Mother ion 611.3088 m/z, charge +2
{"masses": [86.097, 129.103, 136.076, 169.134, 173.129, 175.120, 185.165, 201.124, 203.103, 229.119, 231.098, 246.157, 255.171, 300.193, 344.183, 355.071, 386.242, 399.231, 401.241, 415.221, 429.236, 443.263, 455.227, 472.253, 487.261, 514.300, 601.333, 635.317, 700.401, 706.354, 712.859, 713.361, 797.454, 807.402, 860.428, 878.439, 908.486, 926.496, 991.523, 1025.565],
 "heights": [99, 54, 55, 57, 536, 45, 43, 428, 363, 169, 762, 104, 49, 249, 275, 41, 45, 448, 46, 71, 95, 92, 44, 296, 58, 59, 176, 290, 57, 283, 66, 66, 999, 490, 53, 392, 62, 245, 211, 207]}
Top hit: TELATAYPEAR
Confidence: very strong, 99%
Formula: C53H84N14O19
Calculated monoisotopic mass: 1220.6037 Da
Explained intensity: 48%
Bond coverage: 8 of 10
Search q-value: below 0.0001
Precursor neutral mass: 1220.603 Da
Marked peaks:
| m/z | ion |
|---|---|
| 231.098 | b2 |
| 807.402 | y7 |
| 878.439 | y8 |
| 203.103 | a2 |
| 472.253 | y4 |
| 635.317 | y5 |
| 706.354 | y6 |
| 344.183 | b3 |
| 991.523 | y9 |
| 246.157 | y2 |
| 86.097 | immonium L/I |
| 415.221 | b4 |
| 487.261 | y9-H2O(2+) |
| 136.076 | immonium Y |
| 860.428 | y8-H2O |
| 175.120 | y1 |
| 455.227 | y4-NH3 |

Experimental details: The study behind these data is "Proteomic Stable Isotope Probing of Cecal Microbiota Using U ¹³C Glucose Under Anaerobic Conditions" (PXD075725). Recorded for this sample: organism: mouse cecal microbiota; treatment: 100% U-13C glucose labelling; medium: deoxygenated M9 medium with 0.3 g/L sodium thioglycolate; setting: anaerobic incubation. The peptides result from digestion with trypsin. The mass spectrometer used was Orbitrap Fusion Lumos, with HCD as the fragmentation method.